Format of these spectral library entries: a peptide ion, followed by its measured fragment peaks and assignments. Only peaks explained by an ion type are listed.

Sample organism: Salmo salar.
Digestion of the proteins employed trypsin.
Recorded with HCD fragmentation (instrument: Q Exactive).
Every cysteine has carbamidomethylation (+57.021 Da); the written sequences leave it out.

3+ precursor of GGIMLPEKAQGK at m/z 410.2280
86.098 100.0 (L/I immonium),
129.103 37.9 (y1-H2O),
217.137 31.0 (IM-CO internal),
379.213 30.6 (y7 2+),
104.054 25.5 (M immonium),
757.419 24.0 (y7),
87.057 10.5 (a2),
199.107 8.4 (PE-CO internal),
115.051 8.3 (b2),
332.192 7.7 (y3),
531.327 3.8 (y5),
403.233 3.6 (y4),
245.132 3.5 (IM internal),
102.056 3.3 (E immonium),
435.756 3.2 (y8 2+),
660.367 3.1 (y6),
227.104 2.7 (PE internal),
130.087 2.6 (y1-NH3),
186.123 2.6 (y2-H2O),
147.113 2.5 (y1),
204.133 2.4 (y2)
Probability correct: 99%

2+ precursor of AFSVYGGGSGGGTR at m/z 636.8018
868.386 100.0 (y10),
705.327 99.5 (y9),
288.134 74.7 (b3-H2O),
136.076 63.7 (Y immonium),
120.081 58.7 (F immonium),
306.145 40.3 (b3),
191.117 38.4 (a2),
219.113 30.8 (b2),
648.305 27.4 (y8),
1054.491 17.8 (y12),
175.118 17.2 (y1),
967.452 15.3 (y11),
591.289 11.9 (y7)
Probability correct: 99%

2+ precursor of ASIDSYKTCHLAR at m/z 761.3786
757.381 100.0 (y6),
1250.592 47.2 (y10),
885.468 24.8 (y7),
1135.558 19.2 (y9),
159.076 19.2 (b2),
175.119 13.5 (y1)
Probability correct: 99%